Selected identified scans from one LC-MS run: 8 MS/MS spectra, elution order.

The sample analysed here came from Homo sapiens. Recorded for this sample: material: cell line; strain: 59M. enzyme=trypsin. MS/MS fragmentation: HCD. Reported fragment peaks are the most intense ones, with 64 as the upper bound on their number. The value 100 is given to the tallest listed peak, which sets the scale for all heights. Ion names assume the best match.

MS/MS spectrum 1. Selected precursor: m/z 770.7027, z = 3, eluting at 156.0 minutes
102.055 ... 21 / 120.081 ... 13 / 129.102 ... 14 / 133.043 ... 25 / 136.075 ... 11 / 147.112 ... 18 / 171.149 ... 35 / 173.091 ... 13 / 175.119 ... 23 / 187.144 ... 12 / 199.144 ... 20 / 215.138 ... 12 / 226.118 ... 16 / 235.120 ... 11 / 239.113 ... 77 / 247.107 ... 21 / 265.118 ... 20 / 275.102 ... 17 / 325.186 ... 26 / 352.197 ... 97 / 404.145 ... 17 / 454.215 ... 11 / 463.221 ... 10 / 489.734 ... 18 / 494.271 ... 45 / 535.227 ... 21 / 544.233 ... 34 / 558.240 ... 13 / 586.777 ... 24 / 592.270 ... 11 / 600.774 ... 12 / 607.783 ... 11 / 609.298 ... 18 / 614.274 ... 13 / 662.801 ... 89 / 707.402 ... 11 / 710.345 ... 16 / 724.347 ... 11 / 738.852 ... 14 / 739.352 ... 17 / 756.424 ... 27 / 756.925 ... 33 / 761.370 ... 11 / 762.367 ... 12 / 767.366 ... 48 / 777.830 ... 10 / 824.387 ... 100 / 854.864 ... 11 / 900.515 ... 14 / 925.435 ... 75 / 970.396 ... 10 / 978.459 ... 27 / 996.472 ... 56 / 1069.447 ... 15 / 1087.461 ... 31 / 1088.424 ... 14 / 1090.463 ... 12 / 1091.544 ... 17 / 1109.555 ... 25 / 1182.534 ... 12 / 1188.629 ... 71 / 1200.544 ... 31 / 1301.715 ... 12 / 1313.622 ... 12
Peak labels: [(175.12, "y1 +R"), (494.27, "y4 +GYV"), (609.30, "y5 +D"), (710.35, "y6 +T"), (767.37, "y7 +G"), (824.39, "y8 +G"), (925.44, "y9 +T"), (463.22, "y9++"), (996.47, "y10 +A"), (1109.56, "y11 +L"), (199.14, "b2 +VV"), (1087.46, "b9"), (544.23, "b9++"), (1200.54, "b10 +L"), (600.77, "b10++"), (1313.62, "b11 +L"), (592.27, "y5-NH3"), (454.22, "y9-H2O++"), (978.46, "y10-H2O"), (489.73, "y10-H2O++"), (1091.54, "y11-H2O"), (1069.45, "b9-H2O"), (535.23, "b9-H2O++"), (1182.53, "b10-H2O"), (171.15, "a2"), (173.09, "int. AT"), (187.14, "int. TL-CO"), (215.14, "int. TL"), (120.08, "Imm-F"), (133.04, "Imm-C(cam)"), (136.08, "Imm-Y")]
Best hit: VVC[+57.0215]FNHDNTLLATGGTDGYVR via the M+1 peak
Assignment confidence: highly likely
Mods: carbamidomethylation on C3 | Observed mass: 2309.086 Da (M+1 peak) | Residues whose order the peaks leave open: C3-T9, G18-V20

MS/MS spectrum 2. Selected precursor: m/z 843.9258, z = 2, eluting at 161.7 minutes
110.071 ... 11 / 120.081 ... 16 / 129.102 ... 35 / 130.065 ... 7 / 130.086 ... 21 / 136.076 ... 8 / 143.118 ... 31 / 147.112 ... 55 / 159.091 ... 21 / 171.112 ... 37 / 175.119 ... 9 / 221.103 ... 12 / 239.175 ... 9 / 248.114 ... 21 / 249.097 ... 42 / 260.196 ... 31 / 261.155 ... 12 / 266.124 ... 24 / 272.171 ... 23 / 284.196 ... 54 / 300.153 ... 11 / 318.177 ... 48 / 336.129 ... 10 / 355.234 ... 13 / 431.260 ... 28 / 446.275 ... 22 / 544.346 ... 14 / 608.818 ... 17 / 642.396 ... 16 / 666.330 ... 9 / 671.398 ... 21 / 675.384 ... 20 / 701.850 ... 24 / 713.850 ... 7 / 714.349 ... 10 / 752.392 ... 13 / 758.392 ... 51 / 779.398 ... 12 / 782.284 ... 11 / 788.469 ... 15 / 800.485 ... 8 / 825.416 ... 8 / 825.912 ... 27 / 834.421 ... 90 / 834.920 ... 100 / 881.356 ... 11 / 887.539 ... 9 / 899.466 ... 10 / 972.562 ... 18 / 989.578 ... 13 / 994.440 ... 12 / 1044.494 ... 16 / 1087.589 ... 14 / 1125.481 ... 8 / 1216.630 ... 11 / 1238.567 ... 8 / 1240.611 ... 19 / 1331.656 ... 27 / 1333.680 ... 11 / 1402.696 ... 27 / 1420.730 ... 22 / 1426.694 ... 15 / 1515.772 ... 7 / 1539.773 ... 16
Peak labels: [(147.11, "y1 +K"), (261.16, "y2 +N"), (318.18, "y3 +G"), (431.26, "y4 +I"), (544.35, "y5 +L"), (675.38, "y6 +M"), (788.47, "y7 +I"), (887.54, "y8 +V"), (1420.73, "y13"), (779.40, "y14++ +H"), (266.12, "b2 +QH"), (129.10, "y1-H2O"), (130.09, "y1-NH3"), (1539.77, "y14-H2O"), (248.11, "b2-H2O"), (249.10, "b2-NH3"), (336.13, "b3-NH3"), (782.28, "b7-NH3"), (881.36, "b8-NH3"), (994.44, "b9-NH3"), (1125.48, "b10-NH3"), (1238.57, "b11-NH3"), (834.42, "precursor-H2O++"), (143.12, "int. IG-CO"), (171.11, "int. IG"), (284.20, "int. LIG"), (110.07, "Imm-H"), (834.92, "precursor-H2O++ iso1")]
Best hit: QHSNSNMVIMLIGNK via the M+1 peak
Assignment confidence: highly likely
Mods: none | Observed mass: 1685.837 Da (M+1 peak) | Residues whose order the peaks leave open: S3-M7

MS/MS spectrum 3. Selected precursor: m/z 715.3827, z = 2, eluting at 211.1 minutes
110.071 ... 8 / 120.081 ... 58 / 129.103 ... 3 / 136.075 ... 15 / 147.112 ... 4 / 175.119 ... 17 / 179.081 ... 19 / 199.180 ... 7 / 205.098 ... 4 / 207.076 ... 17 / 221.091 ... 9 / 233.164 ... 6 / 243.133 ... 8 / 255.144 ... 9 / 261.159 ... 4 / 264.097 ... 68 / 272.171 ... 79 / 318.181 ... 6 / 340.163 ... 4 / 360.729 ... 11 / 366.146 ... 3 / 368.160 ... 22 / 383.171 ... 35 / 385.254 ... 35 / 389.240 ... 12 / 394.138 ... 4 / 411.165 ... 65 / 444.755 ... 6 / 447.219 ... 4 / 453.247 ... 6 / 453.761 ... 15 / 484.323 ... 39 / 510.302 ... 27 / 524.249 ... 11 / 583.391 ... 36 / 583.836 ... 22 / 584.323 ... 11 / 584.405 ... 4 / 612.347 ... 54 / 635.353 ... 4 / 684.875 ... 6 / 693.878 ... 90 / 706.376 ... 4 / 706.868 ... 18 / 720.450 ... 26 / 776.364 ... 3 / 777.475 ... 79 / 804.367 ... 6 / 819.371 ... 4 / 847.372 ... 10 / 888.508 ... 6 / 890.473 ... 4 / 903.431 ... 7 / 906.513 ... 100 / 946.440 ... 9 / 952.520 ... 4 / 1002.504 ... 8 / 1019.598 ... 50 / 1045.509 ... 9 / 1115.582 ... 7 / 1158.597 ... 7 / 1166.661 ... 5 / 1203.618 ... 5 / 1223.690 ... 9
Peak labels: [(175.12, "y1 +R"), (272.17, "y2 +P"), (385.25, "y3 +I"), (484.32, "y4 +V"), (583.39, "y5 +V"), (720.45, "y6 +H"), (360.73, "y6++"), (777.48, "y7 +G"), (389.24, "y7++"), (906.51, "y8 +E"), (453.76, "y8++"), (1019.60, "y9 +I"), (510.30, "y9++"), (1166.66, "y10 +F"), (583.84, "y10++"), (1223.69, "y11 +G"), (612.35, "y11++"), (207.08, "b1 +[+43.0058]-Y"), (264.10, "b2 +G"), (411.17, "b3 +F"), (524.25, "b4 +I"), (847.37, "b7 +EGH"), (946.44, "b8 +V"), (1045.51, "b9 +V"), (1158.60, "b10 +I"), (255.14, "y2-NH3"), (888.51, "y8-H2O"), (444.76, "y8-H2O++"), (179.08, "a1"), (383.17, "a3"), (819.37, "a7"), (706.38, "precursor-H2O++"), (706.87, "precursor-NH3++"), (205.10, "int. GF"), (233.16, "int. FI-CO"), (243.13, "int. IE"), (261.16, "int. FI"), (318.18, "int. GFI"), (447.22, "int. GFIE"), (110.07, "Imm-H"), (120.08, "Imm-F"), (136.08, "Imm-Y")]
Best hit: [+43.0058]-YGFIEGHVVIPR
Assignment confidence: almost certain
Mods: carbamylation on the N-terminus | Observed mass: 1428.751 Da | Residues whose order the peaks leave open: none

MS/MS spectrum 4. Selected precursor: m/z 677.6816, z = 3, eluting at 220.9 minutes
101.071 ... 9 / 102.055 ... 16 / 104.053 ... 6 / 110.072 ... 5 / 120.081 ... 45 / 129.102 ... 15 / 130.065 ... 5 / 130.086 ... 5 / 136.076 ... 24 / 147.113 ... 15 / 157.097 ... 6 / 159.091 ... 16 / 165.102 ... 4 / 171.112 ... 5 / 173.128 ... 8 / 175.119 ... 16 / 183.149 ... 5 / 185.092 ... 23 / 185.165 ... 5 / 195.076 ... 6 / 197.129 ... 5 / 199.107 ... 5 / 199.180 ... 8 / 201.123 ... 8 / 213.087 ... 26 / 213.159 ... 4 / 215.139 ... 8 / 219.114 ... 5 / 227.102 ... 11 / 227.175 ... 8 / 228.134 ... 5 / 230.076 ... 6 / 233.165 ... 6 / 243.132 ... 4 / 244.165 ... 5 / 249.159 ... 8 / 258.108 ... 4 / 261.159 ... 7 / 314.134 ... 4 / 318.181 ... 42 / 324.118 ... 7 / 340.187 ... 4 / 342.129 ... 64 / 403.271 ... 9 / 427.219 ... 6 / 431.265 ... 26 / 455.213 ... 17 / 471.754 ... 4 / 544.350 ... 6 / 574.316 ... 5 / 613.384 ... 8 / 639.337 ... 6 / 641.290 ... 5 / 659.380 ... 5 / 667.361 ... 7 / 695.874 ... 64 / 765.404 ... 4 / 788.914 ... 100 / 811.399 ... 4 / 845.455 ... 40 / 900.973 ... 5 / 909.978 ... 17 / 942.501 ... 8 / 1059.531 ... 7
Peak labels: [(175.12, "y1 +R"), (574.32, "y9++"), (667.36, "y11++ +SV"), (695.87, "y12++ +G"), (788.91, "y13++ +W"), (845.46, "y14++ +L"), (909.98, "y15++ +E"), (639.34, "y16+++ +P"), (213.09, "b2 +DP"), (342.13, "b3 +E"), (455.21, "b4 +L"), (641.29, "b5 +W"), (900.97, "y15-H2O++"), (195.08, "b2-H2O"), (324.12, "b3-H2O"), (185.09, "a2"), (314.13, "a3"), (427.22, "a4"), (185.17, "int. VL-CO"), (199.11, "int. PE-CO"), (199.18, "int. LL-CO"), (213.16, "int. VL"), (215.14, "int. EL-CO"), (227.10, "int. PE"), (227.18, "int. LL"), (243.13, "int. EL"), (340.19, "int. PEL"), (102.06, "Imm-E"), (136.08, "Imm-Y"), (159.09, "Imm-W")]
Best hit: DPELWGSVLLESNPYRR
Assignment confidence: highly likely
Mods: none | Observed mass: 2030.023 Da | Residues whose order the peaks leave open: S7-V8, L9-R16

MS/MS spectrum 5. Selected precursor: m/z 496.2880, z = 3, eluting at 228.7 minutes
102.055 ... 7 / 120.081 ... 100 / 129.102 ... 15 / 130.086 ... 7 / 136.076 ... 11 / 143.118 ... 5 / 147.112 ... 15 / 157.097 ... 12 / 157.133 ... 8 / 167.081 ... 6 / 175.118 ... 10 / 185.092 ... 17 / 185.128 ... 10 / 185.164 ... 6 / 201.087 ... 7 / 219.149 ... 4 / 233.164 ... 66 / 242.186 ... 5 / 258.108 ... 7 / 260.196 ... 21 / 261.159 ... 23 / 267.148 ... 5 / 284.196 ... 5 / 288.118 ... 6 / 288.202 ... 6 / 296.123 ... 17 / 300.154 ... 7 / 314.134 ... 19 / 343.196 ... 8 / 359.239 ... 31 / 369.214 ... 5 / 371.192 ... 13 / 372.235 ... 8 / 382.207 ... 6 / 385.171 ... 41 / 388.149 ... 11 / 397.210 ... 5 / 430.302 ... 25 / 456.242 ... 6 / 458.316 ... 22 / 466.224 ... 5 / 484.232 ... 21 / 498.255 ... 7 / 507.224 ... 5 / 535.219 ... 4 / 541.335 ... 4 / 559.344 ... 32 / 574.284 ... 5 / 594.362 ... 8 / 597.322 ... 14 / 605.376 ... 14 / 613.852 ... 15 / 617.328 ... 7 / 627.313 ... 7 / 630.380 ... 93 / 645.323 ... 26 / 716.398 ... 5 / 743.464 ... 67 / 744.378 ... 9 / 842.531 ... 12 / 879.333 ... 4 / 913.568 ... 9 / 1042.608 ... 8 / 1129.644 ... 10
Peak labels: [(147.11, "y1 +K"), (260.20, "y2 +L"), (430.30, "y4 +GI"), (559.34, "y5 +E"), (630.38, "y6 +A"), (743.46, "y7 +I"), (372.24, "y7++"), (842.53, "y8 +V"), (913.57, "y9 +A"), (1042.61, "y10 +E"), (1129.64, "y11 +S"), (613.85, "y12++ +P"), (261.16, "b2 +LF"), (574.28, "b5 +PSE"), (645.32, "b6 +A"), (129.10, "y1-H2O"), (130.09, "y1-NH3"), (242.19, "y2-H2O"), (541.34, "y5-H2O"), (627.31, "b6-H2O"), (233.16, "a2"), (617.33, "a6"), (157.10, "int. PS-CO"), (157.13, "int. IA-CO"), (167.08, "int. PS-H2O"), (185.09, "int. PS"), (185.13, "int. IA"), (201.09, "int. EA"), (258.11, "int. AEG"), (284.20, "int. AVI"), (288.12, "int. SEA"), (296.12, "int. PSE-H2O"), (300.15, "int. EAV"), (314.13, "int. PSE"), (371.19, "int. IAEG"), (385.17, "int. PSEA"), (597.32, "int. PSEAVI"), (102.06, "Imm-E"), (120.08, "Imm-F")]
Best hit: LFPSEAVIAEGILK
Assignment confidence: almost certain
Mods: none | Observed mass: 1485.842 Da | Residues whose order the peaks leave open: L1-F2, G11-I12

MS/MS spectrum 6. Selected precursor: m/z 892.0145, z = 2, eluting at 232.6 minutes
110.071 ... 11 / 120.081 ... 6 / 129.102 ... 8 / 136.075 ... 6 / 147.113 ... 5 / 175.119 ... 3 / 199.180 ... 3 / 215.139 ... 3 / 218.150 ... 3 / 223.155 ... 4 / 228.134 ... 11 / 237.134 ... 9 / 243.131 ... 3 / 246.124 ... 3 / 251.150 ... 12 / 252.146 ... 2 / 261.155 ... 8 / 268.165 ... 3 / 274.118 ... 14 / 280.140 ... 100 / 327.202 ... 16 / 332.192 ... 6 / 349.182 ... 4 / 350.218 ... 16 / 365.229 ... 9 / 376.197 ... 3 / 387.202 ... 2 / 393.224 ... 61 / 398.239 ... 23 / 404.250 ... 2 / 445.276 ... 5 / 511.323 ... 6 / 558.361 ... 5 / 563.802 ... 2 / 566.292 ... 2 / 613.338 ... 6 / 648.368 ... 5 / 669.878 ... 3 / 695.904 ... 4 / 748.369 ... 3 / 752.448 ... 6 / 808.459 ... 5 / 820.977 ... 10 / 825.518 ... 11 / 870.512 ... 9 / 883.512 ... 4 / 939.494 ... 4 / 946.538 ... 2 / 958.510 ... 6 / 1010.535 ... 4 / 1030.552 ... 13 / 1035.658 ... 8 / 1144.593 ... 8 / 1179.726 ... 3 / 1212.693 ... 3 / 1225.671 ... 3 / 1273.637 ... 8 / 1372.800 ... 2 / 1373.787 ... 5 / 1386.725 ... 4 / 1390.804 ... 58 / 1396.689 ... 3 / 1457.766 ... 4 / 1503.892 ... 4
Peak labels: [(147.11, "y1 +K"), (261.16, "y2 +N"), (332.19, "y3 +A"), (445.28, "y4 +L"), (558.36, "y5 +L"), (825.52, "y8 +PAV"), (1035.66, "y10 +PI"), (1390.80, "y14"), (695.90, "y14++"), (1503.89, "y15 +L"), (752.45, "y15++"), (820.98, "y16++ +H"), (280.14, "b2 +[+43.0058]-VH"), (393.22, "b3 +L"), (748.37, "b7"), (958.51, "b9 +PI"), (563.80, "b11++ +PA"), (1225.67, "b12 +V"), (613.34, "b12++"), (669.88, "b13++ +L"), (129.10, "y1-H2O"), (1372.80, "y14-H2O"), (1373.79, "y14-NH3"), (252.15, "a2"), (365.23, "a3"), (223.16, "int. HL-CO"), (251.15, "int. HL"), (268.17, "int. PAV"), (566.29, "int. PNGSPI"), (110.07, "Imm-H")]
Best hit: [+43.0058]-VHLPNGSPIPAVLLANK
Assignment confidence: almost certain
Mods: carbamylation on the N-terminus | Observed mass: 1782.014 Da | Residues whose order the peaks leave open: P4-S7, P8-I9, P10-A11

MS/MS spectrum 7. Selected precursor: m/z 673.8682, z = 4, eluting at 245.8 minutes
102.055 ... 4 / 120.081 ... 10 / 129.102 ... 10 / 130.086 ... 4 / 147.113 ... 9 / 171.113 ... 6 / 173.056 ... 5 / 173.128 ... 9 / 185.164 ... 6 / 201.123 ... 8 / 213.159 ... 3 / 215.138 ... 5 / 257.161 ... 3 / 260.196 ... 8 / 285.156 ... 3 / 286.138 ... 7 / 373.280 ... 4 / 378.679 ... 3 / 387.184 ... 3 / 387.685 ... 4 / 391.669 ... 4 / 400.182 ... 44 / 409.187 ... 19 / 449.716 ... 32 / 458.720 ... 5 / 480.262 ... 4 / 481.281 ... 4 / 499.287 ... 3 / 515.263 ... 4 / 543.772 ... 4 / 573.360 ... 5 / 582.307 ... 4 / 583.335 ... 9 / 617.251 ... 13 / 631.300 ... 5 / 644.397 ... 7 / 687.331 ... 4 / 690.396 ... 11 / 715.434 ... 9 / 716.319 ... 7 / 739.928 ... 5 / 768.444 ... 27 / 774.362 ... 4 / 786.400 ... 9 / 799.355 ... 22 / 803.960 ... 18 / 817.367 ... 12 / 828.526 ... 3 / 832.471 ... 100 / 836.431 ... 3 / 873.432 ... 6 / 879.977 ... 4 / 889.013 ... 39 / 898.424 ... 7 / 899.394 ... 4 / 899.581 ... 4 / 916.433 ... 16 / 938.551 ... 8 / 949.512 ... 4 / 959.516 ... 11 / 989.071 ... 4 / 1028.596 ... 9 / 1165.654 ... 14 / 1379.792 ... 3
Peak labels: [(147.11, "y1 +K"), (260.20, "y2 +L"), (373.28, "y3 +L"), (573.36, "y5 +AE"), (644.40, "y6 +A"), (715.43, "y7 +A"), (1028.60, "y10 +EAL"), (1165.65, "y11 +H"), (583.34, "y11++"), (1379.79, "y13 +TL"), (690.40, "y13++"), (739.93, "y14++ +V"), (768.44, "y15++ +G"), (803.96, "y16++ +A"), (832.47, "y17++ +G"), (889.01, "y18++ +I"), (938.55, "y19++ +V"), (989.07, "y20++ +T"), (617.25, "b5"), (716.32, "b6 +V"), (817.37, "b7 +T"), (409.19, "b7++"), (916.43, "b8 +V"), (458.72, "b8++"), (515.26, "b9++ +I"), (543.77, "b10++ +G"), (129.10, "y1-H2O"), (130.09, "y1-NH3"), (799.36, "b7-H2O"), (400.18, "b7-H2O++"), (898.42, "b8-H2O"), (449.72, "b8-H2O++"), (171.11, "int. IG"), (173.13, "int. VT-CO"), (185.16, "int. VI-CO"), (201.12, "int. VT"), (213.16, "int. VI"), (215.14, "int. TL"), (285.16, "int. GAGV"), (102.06, "Imm-E")]
Best hit: [+43.0058]-SKDDQVTVIGAGVTLHEALAAAELLK
Assignment confidence: almost certain
Mods: carbamylation on the N-terminus | Observed mass: 2691.444 Da | Residues whose order the peaks leave open: S1-Q5, T14-L15, E17-L19, A22-E23

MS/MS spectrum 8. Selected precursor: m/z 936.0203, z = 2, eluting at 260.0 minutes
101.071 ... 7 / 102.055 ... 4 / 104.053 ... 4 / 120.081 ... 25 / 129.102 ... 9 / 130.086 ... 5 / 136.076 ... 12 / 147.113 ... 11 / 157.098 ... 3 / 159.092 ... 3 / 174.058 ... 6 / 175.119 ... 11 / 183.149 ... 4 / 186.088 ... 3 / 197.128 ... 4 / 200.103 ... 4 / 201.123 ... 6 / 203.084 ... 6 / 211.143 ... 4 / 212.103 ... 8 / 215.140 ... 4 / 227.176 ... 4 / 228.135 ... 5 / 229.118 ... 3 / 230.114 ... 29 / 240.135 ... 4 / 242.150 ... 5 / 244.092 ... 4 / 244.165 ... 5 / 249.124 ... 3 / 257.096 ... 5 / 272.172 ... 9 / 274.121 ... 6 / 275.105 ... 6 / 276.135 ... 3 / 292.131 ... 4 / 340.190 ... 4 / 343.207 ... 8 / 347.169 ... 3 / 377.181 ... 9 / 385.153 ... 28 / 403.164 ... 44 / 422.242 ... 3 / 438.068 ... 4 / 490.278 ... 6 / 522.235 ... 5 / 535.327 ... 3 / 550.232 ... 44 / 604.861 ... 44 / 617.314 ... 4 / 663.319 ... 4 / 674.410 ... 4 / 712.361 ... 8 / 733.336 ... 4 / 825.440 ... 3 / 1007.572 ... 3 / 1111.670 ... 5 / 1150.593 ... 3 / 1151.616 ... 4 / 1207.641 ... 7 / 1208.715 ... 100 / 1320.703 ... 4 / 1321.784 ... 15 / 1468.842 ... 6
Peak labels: [(175.12, "y1 +R"), (272.17, "y2 +P"), (343.21, "y3 +A"), (490.28, "y4 +F"), (674.41, "y6 +AL"), (1111.67, "y10"), (1208.72, "y11 +P"), (604.86, "y11++"), (1321.78, "y12 +L"), (174.06, "b1 +[+42.0106]-M"), (275.11, "b2 +T"), (403.16, "b3 +Q"), (550.23, "b4 +F"), (663.32, "b5 +L"), (257.10, "b2-H2O"), (385.15, "b3-H2O"), (522.24, "a4"), (183.15, "int. LP-CO"), (211.14, "int. LP"), (212.10, "int. PN"), (227.18, "int. LL"), (228.14, "int. NL"), (230.11, "int. TQ"), (276.14, "int. QF"), (377.18, "int. TQF"), (422.24, "int. LPPN"), (535.33, "int. PPNLL"), (101.07, "Imm-Q"), (104.05, "Imm-M"), (120.08, "Imm-F")]
Best hit: [+42.0106]-MTQFLPPNLLALFAPR
Assignment confidence: highly likely
Mods: acetylation on the N-terminus | Observed mass: 1870.026 Da | Residues whose order the peaks leave open: P7-L10, A11-L12